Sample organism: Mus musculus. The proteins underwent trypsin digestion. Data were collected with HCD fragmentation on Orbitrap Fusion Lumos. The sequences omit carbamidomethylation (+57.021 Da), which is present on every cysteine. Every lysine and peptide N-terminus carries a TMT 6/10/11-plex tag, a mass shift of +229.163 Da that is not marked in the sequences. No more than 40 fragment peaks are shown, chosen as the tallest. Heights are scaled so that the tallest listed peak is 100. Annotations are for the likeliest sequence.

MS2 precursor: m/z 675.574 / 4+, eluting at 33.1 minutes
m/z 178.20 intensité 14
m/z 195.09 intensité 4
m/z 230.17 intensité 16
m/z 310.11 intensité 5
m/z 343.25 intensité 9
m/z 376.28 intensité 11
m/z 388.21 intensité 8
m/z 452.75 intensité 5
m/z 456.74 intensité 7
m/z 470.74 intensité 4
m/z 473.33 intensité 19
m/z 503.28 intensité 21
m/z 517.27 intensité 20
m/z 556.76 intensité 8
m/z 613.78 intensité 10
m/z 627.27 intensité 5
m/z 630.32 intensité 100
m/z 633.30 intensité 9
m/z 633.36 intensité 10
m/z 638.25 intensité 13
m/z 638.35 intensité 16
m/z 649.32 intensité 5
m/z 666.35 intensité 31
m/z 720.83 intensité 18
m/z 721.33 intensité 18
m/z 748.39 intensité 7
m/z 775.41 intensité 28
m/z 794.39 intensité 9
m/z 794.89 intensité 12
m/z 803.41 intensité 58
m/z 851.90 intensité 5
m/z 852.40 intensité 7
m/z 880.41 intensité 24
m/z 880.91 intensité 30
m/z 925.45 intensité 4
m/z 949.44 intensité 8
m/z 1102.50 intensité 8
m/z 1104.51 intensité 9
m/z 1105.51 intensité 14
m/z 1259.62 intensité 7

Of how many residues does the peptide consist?
Length: 18 residues.

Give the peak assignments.
ion	m/z
y1	376.28
y2	473.33
y3	633.36
y4	748.39
y5++	452.75
y6++	517.27
y8	1259.62
y8++	630.32
y11++	794.39
y12++	851.90
y13++	880.41
b1	343.25
b2	503.28
b3	666.35
b4	803.41
b5++	470.74
b7++	556.76
b8++	613.78
b10++	720.83
a3	638.35
a4	775.41
int. HG	195.09
int. HGD	310.11
int. PEERD	627.27
cleaved tag	230.17
b10++ isotope	721.33
y11++ isotope	794.89
y12++ isotope	852.40
y13++ isotope	880.91

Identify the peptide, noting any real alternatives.
ICYHHGDNVDPEERDCPK (almost certain)